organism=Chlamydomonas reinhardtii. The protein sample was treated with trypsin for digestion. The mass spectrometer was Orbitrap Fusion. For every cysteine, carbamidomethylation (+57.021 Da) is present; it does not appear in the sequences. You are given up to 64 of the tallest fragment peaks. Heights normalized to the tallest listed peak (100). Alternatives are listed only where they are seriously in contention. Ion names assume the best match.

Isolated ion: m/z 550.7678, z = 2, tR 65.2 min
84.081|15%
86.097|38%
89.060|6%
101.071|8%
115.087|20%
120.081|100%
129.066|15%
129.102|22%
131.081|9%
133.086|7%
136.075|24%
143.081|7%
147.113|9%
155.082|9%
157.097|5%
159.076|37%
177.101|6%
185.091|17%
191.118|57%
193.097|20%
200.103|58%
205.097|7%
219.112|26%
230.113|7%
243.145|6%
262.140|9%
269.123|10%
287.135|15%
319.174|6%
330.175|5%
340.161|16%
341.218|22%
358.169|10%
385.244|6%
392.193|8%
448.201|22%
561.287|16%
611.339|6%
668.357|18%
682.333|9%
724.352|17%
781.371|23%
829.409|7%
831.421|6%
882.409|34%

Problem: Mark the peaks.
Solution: 147.11 is y_1 +K | 262.14 is y_2 +D | 448.20 is y_4 +GE | 561.29 is y_5 +L | 724.35 is y_6 +Y | 781.37 is y_7 +G | 219.11 is b_2 +AF | 129.10 is y_1-H2O | 191.12 is a_2 | 131.08 is TG-CO internal | 159.08 is TG internal | 84.08 is immonium K-NH3 | 86.10 is immonium L/I | 120.08 is immonium F | 136.08 is immonium Y

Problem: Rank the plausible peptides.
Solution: AFTGYLGEDK (0.99)

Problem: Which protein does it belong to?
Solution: S-formylglutathione hydrolase (CHLRE_03g158800v5, A0A2K3DW83), residues 198 to 207.

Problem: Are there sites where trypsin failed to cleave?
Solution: No site was missed.